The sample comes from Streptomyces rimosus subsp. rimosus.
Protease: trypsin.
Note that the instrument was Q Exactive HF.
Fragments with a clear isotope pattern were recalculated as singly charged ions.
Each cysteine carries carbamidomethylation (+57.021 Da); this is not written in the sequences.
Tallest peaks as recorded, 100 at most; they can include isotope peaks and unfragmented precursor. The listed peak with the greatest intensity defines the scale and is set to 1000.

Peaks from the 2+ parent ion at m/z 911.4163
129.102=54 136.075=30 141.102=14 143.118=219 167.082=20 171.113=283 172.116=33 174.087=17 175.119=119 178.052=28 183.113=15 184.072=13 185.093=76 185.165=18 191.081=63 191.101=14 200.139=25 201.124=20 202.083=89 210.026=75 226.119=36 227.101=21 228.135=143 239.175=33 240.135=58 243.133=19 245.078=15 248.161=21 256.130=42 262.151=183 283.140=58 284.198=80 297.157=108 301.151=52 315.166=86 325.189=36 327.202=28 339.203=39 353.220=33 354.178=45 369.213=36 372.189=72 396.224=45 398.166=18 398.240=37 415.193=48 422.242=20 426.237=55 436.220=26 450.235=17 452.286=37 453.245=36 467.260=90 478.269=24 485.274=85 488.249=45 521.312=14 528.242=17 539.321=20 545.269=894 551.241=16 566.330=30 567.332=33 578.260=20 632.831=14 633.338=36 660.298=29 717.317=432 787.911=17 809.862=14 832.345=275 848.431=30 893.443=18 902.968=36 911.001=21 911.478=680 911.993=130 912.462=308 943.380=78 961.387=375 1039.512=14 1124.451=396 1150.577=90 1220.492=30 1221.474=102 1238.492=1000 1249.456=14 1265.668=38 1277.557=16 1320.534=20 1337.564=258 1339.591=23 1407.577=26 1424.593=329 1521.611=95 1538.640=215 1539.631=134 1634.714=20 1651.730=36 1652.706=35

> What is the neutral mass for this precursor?
1820.818 Da; that is (m/z − 1.00728) times 2.

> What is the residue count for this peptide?
Residues: 17.

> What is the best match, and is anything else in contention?
AVINSVNYEDGDGPESR
ID confidence: secure, 99%

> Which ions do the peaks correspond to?
m/z 1238.492: y(11)
m/z 545.269: y(5)
m/z 717.317: y(7)
m/z 1124.451: y(10)
m/z 961.387: y(9)
m/z 1424.593: y(13)
m/z 171.113: b(2)
m/z 832.345: y(8)
m/z 1337.564: y(12)
m/z 143.118: a(2)
m/z 1538.640: y(14)
m/z 262.151: y(2)
m/z 228.135: internal IN
m/z 1539.631: y(14) 13C
m/z 175.119: y(1)
m/z 297.157: internal INS-H2O
m/z 1221.474: y(11)-NH3
m/z 1521.611: y(14)-NH3
m/z 467.260: b(5)-H2O
m/z 202.083: internal NS
m/z 315.166: internal INS
m/z 485.274: b(5)
m/z 284.198: b(3)
m/z 943.380: y(9)-H2O
m/z 283.140: internal NSV-H2O
m/z 301.151: internal NSV
m/z 415.193: internal NSVN
m/z 488.249: y(4)
m/z 398.240: b(4)
m/z 1651.730: y(15)
m/z 172.116: b(2) 13C
m/z 136.075: Imm-Y
m/z 1220.492: y(11)-H2O
m/z 566.330: b(6)-H2O
m/z 660.298: y(6)
m/z 327.202: internal VIN
m/z 1407.577: y(13)-NH3
m/z 200.139: internal IN-CO
m/z 227.101: internal PE
m/z 1320.534: y(12)-NH3
m/z 528.242: y(5)-NH3
m/z 174.087: internal NS-CO
m/z 1277.557: b(12)
m/z 245.078: internal ED
m/z 184.072: internal NS-H2O